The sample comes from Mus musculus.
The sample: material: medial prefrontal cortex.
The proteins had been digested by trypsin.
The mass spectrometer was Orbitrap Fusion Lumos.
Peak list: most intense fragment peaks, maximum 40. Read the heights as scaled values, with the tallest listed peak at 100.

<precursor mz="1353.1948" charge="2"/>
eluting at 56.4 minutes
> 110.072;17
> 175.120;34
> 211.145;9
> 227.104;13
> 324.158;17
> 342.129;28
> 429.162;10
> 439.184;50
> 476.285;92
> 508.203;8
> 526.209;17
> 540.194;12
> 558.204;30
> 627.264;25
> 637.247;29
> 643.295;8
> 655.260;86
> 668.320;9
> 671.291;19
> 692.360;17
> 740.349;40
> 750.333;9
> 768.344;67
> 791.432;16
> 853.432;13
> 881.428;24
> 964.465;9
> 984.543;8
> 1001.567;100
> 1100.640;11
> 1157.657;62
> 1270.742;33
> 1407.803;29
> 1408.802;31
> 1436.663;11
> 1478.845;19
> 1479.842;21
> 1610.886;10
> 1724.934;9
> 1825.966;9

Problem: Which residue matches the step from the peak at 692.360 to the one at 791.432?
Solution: The peaks are 99.072 apart, matching valine (V) with residue mass 99.068.

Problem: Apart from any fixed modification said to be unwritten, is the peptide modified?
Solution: No, nothing to report.

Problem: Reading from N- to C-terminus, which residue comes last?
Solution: Arginine, i.e. R.

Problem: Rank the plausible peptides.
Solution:
* PPEDSEIITNMAHLGVPIVTDSTLR [high, 99%]

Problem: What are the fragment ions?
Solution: y9 (1001.567) | y4 (476.285) | b6 (655.260) | b7 (768.344) | y11 (1157.657) | b4 (439.184) | a7 (740.349) | y1 (175.120) | y12 (1270.742) | y13 isotope (1408.802) | internal PEDSE (558.204) | b6-H2O (637.247) | y13 (1407.803) | internal PED (342.129) | a6 (627.264) | b8 (881.428) | y14 isotope (1479.842) | internal PEDSEI (671.291) | y14 (1478.845) | b3 (324.158) | imm. H (110.072) | y6 (692.360) | y7 (791.432) | a8 (853.432) | internal PE (227.104) | y10 (1100.640) | internal PEDS (429.162) | b7-H2O (750.333) | internal PI (211.145) | b9-H2O (964.465) | b5-H2O (508.203) | y9-NH3 (984.543)

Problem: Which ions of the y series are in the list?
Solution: y1, y4, y6, y7, y9, y10, y11, y12, y13 and y14.

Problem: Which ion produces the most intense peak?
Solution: Identity of m/z 1001.567: y9 - the last 9 residues (PIVTDSTLR), charge 1+.

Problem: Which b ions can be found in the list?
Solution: b3, b4, b6, b7 and b8.

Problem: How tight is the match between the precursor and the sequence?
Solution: Against the calculated m/z of 1353.1944, the error is +0.3 ppm.